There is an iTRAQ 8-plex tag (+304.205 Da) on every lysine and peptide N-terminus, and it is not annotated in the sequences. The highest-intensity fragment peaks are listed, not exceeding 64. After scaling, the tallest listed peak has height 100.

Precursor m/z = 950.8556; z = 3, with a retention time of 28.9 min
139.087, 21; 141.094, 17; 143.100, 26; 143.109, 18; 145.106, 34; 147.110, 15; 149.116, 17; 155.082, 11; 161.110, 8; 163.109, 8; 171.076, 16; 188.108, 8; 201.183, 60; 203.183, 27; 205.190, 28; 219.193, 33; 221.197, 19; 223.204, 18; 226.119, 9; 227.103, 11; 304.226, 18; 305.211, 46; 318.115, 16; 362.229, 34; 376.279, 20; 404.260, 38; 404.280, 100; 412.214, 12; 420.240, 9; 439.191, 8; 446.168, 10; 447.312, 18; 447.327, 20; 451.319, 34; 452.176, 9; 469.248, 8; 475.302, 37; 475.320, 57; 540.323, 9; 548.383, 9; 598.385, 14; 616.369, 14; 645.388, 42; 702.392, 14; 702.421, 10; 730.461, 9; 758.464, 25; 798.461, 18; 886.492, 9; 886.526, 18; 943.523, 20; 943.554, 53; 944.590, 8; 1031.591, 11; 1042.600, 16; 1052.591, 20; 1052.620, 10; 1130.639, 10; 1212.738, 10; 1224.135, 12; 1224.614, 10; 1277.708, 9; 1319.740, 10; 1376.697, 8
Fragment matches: 451.319 y1, 598.385 y2, 798.461 y4, 1277.708 y8, 1224.135 y16^2, 404.280 b1, 616.369 b3, 305.211 intact tag
Candidate: VPDGKPENQFAFNAEFK
ID confidence: 90%
Lower-ranked matches: none
Modifications: only the fixed ones | Molecular formula: C110[13C]21H200N31[15N]3O36 | Calculated monoisotopic mass: 2849.5480 Da

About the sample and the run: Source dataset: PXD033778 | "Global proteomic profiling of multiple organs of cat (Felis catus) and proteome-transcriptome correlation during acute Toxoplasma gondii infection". Source species: Felis catus. Experimental condition: time: 7 days post-infection. The protease here was trypsin. The instrument in this experiment was TripleTOF 5600.